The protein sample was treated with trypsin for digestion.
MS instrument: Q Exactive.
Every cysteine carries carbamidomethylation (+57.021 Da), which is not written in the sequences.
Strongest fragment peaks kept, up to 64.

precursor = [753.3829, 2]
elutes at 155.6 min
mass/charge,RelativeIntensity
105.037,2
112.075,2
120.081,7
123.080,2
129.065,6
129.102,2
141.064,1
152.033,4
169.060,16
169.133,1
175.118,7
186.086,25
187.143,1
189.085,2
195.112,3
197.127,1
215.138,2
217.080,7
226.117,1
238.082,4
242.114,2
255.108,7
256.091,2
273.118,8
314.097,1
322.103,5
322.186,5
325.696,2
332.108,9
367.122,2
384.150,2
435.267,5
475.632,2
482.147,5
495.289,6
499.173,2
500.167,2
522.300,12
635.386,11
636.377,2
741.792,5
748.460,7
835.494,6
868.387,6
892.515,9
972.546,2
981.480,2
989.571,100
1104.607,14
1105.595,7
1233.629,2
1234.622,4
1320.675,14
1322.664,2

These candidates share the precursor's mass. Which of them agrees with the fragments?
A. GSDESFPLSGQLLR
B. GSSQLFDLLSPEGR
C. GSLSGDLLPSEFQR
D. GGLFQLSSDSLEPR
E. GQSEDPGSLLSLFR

Select E (GQSEDPGSLLSLFR).

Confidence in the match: 0.99
What each peak is: immonium F 120.08, b2-NH3 169.06, y1 175.12, b2 186.09, int. SE-CO 189.09, int. SE 217.08, int. PGS 242.11, b3-H2O 255.11, b3-NH3 256.09, b3 273.12, int. SED-H2O 314.10, y2 322.19, int. SED 332.11, b4-H2O 384.15, y3 435.27, y9++ 495.29, b5-H2O 499.17, b5-NH3 500.17, y4 522.30, y5 635.39, y6 748.46, y7 835.49, y8 892.52, y9-NH3 972.55, y9 989.57, y10 1104.61, y11 1233.63, y12 1320.68